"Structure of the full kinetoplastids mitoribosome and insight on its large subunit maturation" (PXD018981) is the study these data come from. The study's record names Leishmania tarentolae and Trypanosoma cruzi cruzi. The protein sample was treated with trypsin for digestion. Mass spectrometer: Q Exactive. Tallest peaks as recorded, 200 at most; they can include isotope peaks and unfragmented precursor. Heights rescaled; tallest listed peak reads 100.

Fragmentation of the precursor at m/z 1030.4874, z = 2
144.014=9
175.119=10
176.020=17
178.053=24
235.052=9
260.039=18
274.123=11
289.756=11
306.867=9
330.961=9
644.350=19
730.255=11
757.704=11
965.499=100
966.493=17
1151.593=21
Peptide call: AAMYTGDAQSVPHSPLQMR 0.90
Modifications: none
Molecular formula: C87H138N26O28S2
Mass error: -0.6 ppm
Matched intensity: 53%
Bonds covered: 5 of 18
Protein match: Uncharacterized protein (LtaPh_1612200, A0A640KCQ4)
Precursor neutral mass: 2058.960 Da
Order not shown by the fragments: A1-M3, Y4-Q9, S10-V11, P12-S14, P15-M18
Marked peaks:
y8: 965.499
y10: 1151.593
y5: 644.350
b3: 274.123
y1: 175.119